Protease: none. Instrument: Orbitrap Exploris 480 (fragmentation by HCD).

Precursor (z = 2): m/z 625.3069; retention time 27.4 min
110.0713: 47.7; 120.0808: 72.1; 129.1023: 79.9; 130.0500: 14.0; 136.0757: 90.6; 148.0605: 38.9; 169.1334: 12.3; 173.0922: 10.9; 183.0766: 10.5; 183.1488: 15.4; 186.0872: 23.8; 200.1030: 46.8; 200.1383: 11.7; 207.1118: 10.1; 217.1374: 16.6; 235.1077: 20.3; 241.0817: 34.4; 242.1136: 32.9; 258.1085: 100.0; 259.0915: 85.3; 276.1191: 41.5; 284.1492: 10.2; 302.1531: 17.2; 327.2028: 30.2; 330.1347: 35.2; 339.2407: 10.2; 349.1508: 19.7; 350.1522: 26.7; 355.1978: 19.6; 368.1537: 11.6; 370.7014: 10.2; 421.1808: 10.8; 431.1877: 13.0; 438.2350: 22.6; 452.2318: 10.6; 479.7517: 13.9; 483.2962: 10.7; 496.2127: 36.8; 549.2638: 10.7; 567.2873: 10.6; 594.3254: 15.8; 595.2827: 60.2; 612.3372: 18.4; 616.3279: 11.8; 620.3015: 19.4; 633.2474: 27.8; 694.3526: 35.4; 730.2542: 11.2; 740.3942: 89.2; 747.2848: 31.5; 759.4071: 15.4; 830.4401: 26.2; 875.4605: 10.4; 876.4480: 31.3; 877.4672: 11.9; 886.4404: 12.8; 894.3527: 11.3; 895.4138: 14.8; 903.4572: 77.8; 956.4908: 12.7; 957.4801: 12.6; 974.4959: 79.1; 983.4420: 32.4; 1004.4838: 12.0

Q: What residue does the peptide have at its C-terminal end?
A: Glutamate, symbol E.

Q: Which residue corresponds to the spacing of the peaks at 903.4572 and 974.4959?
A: The residue mass of alanine (A) is 71.0371, which matches the gap of 71.0387.

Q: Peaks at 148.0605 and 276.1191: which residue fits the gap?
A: Here the gap is 128.0586, a match for glutamine (Q) with its residue mass of 128.0586.

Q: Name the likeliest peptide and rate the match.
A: SGPLKEQYAQE (secure)

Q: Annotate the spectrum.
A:
mz,ion
258.1085,y2-H2O
136.0757,imm. Y
740.3942,b7
259.0915,y2-NH3
974.4959,b9
903.4572,b8
200.1030,internal-AQ
276.1191,y2
148.0605,y1
242.1136,b3
327.2028,a4
235.1077,internal-YA
355.1978,b4
612.3372,b6
594.3254,b6-H2O
759.4071,internal-PLKEQY
895.4138,y7
130.0500,y1-H2O
956.4908,b9-H2O
549.2638,internal-KEQY
483.2962,b5
452.2318,b8++
875.4605,a8
339.2407,internal-PLK
370.7014,b7++
207.1118,internal-YA-CO
Probable second peptide in the scan: TEHQVVSSDFNSDTHSS (3+), giving b3 368.1537, y4 431.1877, b4 496.2127, b5 595.2827, y6 633.2474, b6 694.3526, b9 983.4420